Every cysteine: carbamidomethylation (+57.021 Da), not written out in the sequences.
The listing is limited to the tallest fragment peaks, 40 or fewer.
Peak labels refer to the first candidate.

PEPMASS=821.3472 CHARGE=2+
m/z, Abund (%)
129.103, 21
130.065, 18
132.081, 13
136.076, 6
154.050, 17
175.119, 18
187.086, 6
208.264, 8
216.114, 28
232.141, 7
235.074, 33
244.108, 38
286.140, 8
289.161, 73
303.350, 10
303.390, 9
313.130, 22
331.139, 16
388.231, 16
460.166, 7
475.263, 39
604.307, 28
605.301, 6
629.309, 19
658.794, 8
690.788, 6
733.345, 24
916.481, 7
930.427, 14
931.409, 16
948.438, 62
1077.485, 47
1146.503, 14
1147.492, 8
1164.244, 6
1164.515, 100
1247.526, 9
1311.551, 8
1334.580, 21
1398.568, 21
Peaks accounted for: 175.119 y1+ +R, 232.141 y2+ +G, 289.161 y3+ +G, 388.231 y4+ +V, 475.263 y5+ +S, 604.307 y6+ +E, 733.345 y7+ +E, 948.438 y9+ +QS, 1077.485 y10+ +E, 1164.515 y11+ +S, 1311.551 y12+ +M[Oxidation], 244.108 b2+ +GW, 331.139 b3+ +S, 930.427 y9-H2O+, 931.409 y9-NH3+, 1146.503 y11-H2O+, 1147.492 y11-NH3+, 1334.580 y13-CH4SO+, 690.788 y13-H2O++, 313.130 b3-H2O+, 460.166 b4-H2O+, 216.114 a2+, 235.074 internal SM[Oxidation]
Peptide call: GWSM[Oxidation]SEQSEESVGGR (99%)
Mods: oxidation on M4; Theoretical neutral mass: 1640.6737 Da; Explained intensity: 77%; Bond coverage: 12 of 14; Source protein: LIM domain and actin-binding protein 1 (LIMA1, Q9UHB6); Residues: 615-629; Precursor neutral mass: 1640.680 Da

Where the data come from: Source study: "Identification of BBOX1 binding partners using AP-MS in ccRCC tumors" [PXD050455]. Species sampled: Homo sapiens. Conditions of this sample: material: cell-derived xenograft tumor; extract: HA-agarose immunoprecipitate, tryptic digest. Digestion was done with trypsin. Instrument = Q Exactive HF; fragmentation = HCD.